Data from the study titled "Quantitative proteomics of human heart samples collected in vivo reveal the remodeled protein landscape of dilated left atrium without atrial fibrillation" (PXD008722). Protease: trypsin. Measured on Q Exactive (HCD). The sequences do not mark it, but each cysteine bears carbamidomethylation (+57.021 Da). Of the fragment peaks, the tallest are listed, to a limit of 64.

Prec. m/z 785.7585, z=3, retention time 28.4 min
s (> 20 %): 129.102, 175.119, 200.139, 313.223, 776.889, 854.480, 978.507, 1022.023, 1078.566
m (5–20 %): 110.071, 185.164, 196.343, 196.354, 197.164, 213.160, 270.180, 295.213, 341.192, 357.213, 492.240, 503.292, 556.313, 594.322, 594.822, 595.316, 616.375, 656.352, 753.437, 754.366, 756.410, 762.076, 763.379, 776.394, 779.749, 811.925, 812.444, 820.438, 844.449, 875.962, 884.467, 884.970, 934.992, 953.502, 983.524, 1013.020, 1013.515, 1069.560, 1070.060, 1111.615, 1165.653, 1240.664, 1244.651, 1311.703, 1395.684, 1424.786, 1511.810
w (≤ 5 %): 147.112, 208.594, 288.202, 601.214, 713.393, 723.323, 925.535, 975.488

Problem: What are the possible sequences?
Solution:
#1 AKLSSTQQSLAEKETHLTNLR	almost certain, 99%

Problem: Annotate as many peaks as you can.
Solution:
H immonium	110.071
y1	175.119
b2	200.139
y2	288.202
b3-H2O	295.213
b3	313.223
y4	503.292
y9²⁺	556.313
y5	616.375
y11²⁺	656.352
y6	753.437
y13²⁺	756.410
y20³⁺	762.076
precursor-H2O³⁺	779.749
y14-NH3²⁺	811.925
y14²⁺	820.438
b8	844.449
y7	854.480
y15-NH3²⁺	875.962
y15²⁺	884.467
y15²⁺ 13C	884.970
y16²⁺	934.992
y17²⁺	978.507
y8	983.524
y18-H2O²⁺	1013.020
y18-NH3²⁺	1013.515
y18²⁺	1022.023
y19-H2O²⁺	1069.560
y19-NH3²⁺	1070.060
y19²⁺	1078.566
y9	1111.615
y10	1240.664
b12	1244.651
y11	1311.703
y12	1424.786
y13	1511.810